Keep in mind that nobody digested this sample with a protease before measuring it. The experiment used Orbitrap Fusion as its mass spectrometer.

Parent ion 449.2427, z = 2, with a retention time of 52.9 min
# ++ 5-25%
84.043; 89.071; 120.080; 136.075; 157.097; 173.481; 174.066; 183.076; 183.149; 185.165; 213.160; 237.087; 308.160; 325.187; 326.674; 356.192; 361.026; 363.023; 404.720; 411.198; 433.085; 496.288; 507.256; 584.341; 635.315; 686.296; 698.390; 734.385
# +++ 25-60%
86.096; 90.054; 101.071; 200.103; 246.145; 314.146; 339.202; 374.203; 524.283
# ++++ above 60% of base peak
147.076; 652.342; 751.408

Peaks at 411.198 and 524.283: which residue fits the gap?
Here the gap is 113.085, a match for leucine or isoleucine (L/I) with its residue mass of 113.084.

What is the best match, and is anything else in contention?
#1 AQNPLQVGA: 0.99

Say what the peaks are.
[(84.04, "imm. Q-NH3"), (86.10, "imm. L/I"), (90.05, "y1"), (101.07, "imm. Q"), (147.08, "y2"), (157.10, "int. VG"), (183.08, "b2-NH3"), (200.10, "b2"), (246.15, "y3"), (314.15, "b3"), (325.19, "int. NPL"), (339.20, "int. PLQ"), (356.19, "y4-H2O"), (374.20, "y4"), (411.20, "b4"), (496.29, "a5"), (507.26, "b5-NH3"), (524.28, "b5"), (584.34, "y6"), (635.32, "b6-NH3"), (652.34, "b6"), (698.39, "y7"), (734.39, "b7-NH3"), (751.41, "b7")]